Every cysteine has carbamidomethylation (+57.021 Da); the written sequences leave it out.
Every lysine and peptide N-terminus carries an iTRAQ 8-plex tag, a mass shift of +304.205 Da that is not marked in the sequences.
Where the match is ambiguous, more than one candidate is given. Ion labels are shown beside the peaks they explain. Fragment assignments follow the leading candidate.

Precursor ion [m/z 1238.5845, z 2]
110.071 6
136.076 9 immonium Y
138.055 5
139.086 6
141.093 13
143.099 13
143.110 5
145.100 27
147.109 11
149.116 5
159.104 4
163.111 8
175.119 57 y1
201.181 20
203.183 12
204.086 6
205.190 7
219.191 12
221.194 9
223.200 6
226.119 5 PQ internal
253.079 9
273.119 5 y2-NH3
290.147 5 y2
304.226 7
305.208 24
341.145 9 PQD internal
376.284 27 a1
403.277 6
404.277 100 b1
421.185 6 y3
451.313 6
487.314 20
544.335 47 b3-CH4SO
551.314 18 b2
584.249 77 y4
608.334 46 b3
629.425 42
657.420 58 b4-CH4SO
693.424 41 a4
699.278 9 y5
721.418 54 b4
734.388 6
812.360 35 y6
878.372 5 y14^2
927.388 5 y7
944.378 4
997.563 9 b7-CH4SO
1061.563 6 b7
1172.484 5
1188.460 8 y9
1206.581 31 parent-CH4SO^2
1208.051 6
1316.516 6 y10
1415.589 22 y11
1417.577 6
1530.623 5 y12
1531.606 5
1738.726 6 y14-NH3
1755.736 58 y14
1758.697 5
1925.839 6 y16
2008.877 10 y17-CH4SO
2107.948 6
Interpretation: VM(ox)GIPQDVQTCDIDYMDR
Confidence: 99%
Modifications: oxidation on M2
Formula: C96[13C]7H166N27[15N]O36S3

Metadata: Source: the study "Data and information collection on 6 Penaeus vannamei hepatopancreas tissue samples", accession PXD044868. Sample from Penaeus vannamei. Sample conditions: material: hepatopancreas; treatment: white spot syndrome virus infection; time: 12 h post infection. Protein cleavage by trypsin. Instrument of acquisition: Q Exactive HF.